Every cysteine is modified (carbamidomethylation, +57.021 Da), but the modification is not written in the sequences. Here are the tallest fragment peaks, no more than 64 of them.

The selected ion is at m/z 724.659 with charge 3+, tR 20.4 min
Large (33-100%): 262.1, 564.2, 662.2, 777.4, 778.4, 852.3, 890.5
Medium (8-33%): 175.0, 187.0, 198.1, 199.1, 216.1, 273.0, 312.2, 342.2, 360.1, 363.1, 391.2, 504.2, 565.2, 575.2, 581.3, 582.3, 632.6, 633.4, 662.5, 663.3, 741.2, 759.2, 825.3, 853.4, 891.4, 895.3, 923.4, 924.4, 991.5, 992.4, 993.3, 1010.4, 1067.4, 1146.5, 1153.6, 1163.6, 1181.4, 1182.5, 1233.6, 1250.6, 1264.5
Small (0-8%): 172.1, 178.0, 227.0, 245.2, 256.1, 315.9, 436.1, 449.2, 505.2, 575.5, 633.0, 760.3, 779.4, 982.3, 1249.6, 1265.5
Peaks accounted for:
ion	m/z
y1	175.0
y2-NH3	245.2
y2	262.1
y3	391.2
b3	449.2
y4	504.2
y4 M+1	505.2
b4	564.2
b4 M+1	565.2
y5	575.2
y6	662.2
y7	777.4
y7 M+1	778.4
b6	852.3
b6 M+1	853.4
y8	890.5
b7	923.4
a8	982.3
y9	991.5
b8-H2O	992.4
b8-H2O M+1	993.3
b8	1010.4
b9	1067.4
b10	1181.4
y12	1249.6
b11-H2O	1264.5
Peptide: RYEDCQASGNTLDSALESR
Estimated probability: 99%
Theoretical neutral mass: 2170.9549 Da; Share of listed intensity explained: 61%; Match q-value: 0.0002; From protein: Zinc finger protein 711 (ZNF711, Q9Y462); Residues: 314-332; Neutral mass: 2170.955 Da

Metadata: Organism: Homo sapiens. Conditions of this sample: strain: U2OS; material: cell lysate immunoprecipitate; treatment: neocarzinostatin; time: 2 h; antibody: S2P-RNAPII; extract: immunoprecipitation, on-bead digestion. Proteins were digested with trypsin. Instrument = Orbitrap Fusion Lumos; fragmentation = HCD. The fragment scans are low resolution (about ±0.5 m/z).